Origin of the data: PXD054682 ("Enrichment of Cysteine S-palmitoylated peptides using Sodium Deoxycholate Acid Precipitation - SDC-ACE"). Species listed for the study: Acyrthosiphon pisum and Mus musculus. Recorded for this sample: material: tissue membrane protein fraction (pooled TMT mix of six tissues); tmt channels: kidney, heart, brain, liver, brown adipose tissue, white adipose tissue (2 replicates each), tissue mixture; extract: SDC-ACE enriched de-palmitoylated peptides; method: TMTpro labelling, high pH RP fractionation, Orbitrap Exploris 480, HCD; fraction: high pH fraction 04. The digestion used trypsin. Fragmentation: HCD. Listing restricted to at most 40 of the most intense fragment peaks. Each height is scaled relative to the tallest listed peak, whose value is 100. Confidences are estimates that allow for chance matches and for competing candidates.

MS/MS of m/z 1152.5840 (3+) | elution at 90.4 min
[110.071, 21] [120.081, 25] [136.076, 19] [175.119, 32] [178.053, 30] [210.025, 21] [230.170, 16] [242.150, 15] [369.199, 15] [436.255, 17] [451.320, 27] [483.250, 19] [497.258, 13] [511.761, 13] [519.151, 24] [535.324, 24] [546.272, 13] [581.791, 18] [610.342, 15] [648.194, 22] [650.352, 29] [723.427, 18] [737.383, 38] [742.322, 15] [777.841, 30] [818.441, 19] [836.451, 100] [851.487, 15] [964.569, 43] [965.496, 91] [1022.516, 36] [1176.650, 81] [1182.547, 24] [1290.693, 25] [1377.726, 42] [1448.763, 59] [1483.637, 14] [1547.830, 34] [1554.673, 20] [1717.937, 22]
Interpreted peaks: 175.119 = y1 +R; 369.199 = y3 +GH; 497.258 = y4 +Q; 610.342 = y5 +L; 723.427 = y6 +L; 851.487 = y7 +Q; 964.569 = y8 +L; 1176.650 = y10 +PD; 1290.693 = y11 +N; 1377.726 = y12 +S; 1448.763 = y13 +A; 1547.830 = y14 +V; 1717.937 = y16 +GL; 436.255 = b1 +[TMTpro]-M; 535.324 = b2 +V; 650.352 = b3 +N[Deamidated]; 737.383 = b4 +S; 836.451 = b5 +V; 965.496 = b6 +E; 1022.516 = b7 +G; 1182.547 = b8 +C[Carbamidomethyl]; 1483.637 = b11 +ADD; 1554.673 = b12 +A; 818.441 = b5-H2O; 242.150 = internal LQ; 110.071 = H immonium
Peptide call: [TMTpro]-MVN[Deamidated]SVEGC[Carbamidomethyl]ADDALAGLVASNPDLQLLQGHR
Chance of being right: 99%
Elemental formula: C139[13C]7H240N40[15N]2O50S2 | Precursor error: +4.5 ppm | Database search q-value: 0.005 | Protein: Triokinase/FMN cyclase (Tkfc, Q8VC30) | Organism: Mus musculus | Observed mass: 3454.730 Da | Residues whose order the peaks leave open: A9-D11, L13-A14, G15-L16, P21-D22, G28-H29